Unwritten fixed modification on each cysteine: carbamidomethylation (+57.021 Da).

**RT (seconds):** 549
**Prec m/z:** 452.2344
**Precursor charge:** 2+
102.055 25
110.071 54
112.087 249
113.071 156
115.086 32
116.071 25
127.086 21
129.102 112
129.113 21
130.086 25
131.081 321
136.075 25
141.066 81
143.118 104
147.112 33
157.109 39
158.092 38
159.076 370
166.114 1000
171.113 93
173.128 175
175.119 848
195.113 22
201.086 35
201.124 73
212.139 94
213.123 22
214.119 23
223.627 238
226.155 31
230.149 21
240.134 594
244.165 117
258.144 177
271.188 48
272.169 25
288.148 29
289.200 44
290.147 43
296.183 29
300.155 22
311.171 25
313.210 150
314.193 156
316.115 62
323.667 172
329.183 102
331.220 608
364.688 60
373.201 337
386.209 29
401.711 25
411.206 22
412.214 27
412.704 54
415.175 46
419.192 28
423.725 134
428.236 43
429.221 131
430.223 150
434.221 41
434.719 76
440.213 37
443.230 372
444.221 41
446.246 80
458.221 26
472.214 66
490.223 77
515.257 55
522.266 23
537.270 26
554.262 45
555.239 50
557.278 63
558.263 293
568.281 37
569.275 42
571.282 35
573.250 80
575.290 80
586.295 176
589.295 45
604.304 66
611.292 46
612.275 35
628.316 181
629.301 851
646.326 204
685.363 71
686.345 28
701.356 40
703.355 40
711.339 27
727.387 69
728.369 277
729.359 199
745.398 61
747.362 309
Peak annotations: 175.119 y1, 331.220 y2, 446.246 y3, 575.290 y4, 288.148 y4++, 646.326 y5, 323.667 y5++, 745.398 y6, 373.201 y6++, 423.725 y7++, 159.076 b2, 258.144 b3, 329.183 b4, 458.221 b5, 573.250 b6, 729.359 b7, 157.109 y1-H2O, 158.092 y1-NH3, 313.210 y2-H2O, 314.193 y2-NH3, 428.236 y3-H2O, 429.221 y3-NH3, 557.278 y4-H2O, 558.263 y4-NH3, 628.316 y5-H2O, 629.301 y5-NH3, 727.387 y6-H2O, 728.369 y6-NH3, 364.688 y6-NH3++, 141.066 b2-H2O, 240.134 b3-H2O, 311.171 b4-H2O, 440.213 b5-H2O, 555.239 b6-H2O, 711.339 b7-H2O, 131.081 a2, 230.149 a3, 701.356 a7, 443.230 precursor-H2O++, 143.118 internal-VA-CO, 171.113 internal-VA, 173.128 internal-TV-CO, 201.086 internal-AE, 201.124 internal-TV, 300.155 internal-VAE, 316.115 internal-AED, 472.214 internal-AEDR, 102.055 E immonium, 112.087 R-NH3 immonium, 129.113 R immonium
Putative peptide: GTVAEDRR, 99%
Backbone bonds with an ion: 7 of 7; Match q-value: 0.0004; Measured neutral mass: 902.454 Da; Termini: one end was not made by the enzyme; Order taken from the database: none

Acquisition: Enzyme used for proteolysis: trypsin. MS used: Orbitrap Exploris 480.